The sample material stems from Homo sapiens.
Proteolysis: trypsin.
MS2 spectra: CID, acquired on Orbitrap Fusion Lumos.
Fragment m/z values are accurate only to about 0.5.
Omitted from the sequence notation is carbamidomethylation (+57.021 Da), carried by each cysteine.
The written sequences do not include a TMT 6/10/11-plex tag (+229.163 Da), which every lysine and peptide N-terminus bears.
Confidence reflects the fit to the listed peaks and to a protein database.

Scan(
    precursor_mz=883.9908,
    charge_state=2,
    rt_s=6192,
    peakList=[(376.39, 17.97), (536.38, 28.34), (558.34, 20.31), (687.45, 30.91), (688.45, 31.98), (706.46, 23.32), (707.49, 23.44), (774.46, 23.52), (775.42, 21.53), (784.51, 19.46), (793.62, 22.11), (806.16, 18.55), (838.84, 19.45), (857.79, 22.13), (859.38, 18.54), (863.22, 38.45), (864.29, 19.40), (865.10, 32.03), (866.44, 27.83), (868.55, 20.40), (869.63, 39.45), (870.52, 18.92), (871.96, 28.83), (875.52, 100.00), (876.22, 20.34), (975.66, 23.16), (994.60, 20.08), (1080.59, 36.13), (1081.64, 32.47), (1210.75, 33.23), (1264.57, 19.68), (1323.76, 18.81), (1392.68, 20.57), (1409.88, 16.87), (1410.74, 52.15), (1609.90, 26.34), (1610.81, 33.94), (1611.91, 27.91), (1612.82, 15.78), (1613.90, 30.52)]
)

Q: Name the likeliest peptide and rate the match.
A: QSLESLSSGLCK - 99%

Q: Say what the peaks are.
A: b6-18 869.63, y8 1080.59, y4-18 688.45, b4 687.45, y2 536.38, b5 774.46, y4 706.46, y7-18 975.66, y5 793.62, y11-17 1392.68, b3 558.34, y1 376.39, y11 1409.88

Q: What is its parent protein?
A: Lysine-specific demethylase 3B (KDM3B, Q7LBC6), residues 559 to 570.

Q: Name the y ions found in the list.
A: y1, y2, y4, y5, y8 and y11.